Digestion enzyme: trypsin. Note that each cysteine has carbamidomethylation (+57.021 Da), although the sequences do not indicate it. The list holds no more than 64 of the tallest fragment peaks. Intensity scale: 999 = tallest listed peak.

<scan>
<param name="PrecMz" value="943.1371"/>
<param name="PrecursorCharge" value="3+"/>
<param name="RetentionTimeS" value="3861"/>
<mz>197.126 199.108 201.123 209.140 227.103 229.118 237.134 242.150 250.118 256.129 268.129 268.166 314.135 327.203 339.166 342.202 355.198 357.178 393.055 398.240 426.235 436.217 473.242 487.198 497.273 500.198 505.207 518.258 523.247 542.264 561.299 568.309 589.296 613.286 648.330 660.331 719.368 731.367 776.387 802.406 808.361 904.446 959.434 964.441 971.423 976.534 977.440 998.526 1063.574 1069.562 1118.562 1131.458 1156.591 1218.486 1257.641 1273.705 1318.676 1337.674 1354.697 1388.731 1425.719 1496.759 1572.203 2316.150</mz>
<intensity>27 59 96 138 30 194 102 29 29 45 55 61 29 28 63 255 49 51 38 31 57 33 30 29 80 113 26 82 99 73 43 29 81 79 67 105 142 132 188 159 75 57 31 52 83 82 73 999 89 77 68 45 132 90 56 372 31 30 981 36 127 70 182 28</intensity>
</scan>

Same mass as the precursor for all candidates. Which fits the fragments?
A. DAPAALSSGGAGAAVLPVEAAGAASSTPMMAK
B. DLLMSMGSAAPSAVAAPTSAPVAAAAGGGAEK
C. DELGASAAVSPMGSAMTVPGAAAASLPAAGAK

Select B (DLLMSMGSAAPSAVAAPTSAPVAAAAGGGAEK).

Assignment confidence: almost certain
Fragment annotation:
mz,ion
518.258,y6
589.296,y7
660.331,y8
731.367,y9
802.406,y10
998.526,y12
1069.562,y13
1156.591,y14
1257.641,y15
1354.697,y16
1425.719,y17
1496.759,y18
229.118,b2
342.202,b3
473.242,b4
977.440,b10
357.178,y9-H2O 2+
1337.674,y16-NH3
542.264,b5-H2O
959.434,b10-H2O
201.123,a2
199.108,PT internal
242.150,AVA internal
256.129,APS internal
268.166,APV internal
355.198,PSAV internal
426.235,PSAVA internal
497.273,PSAVAA internal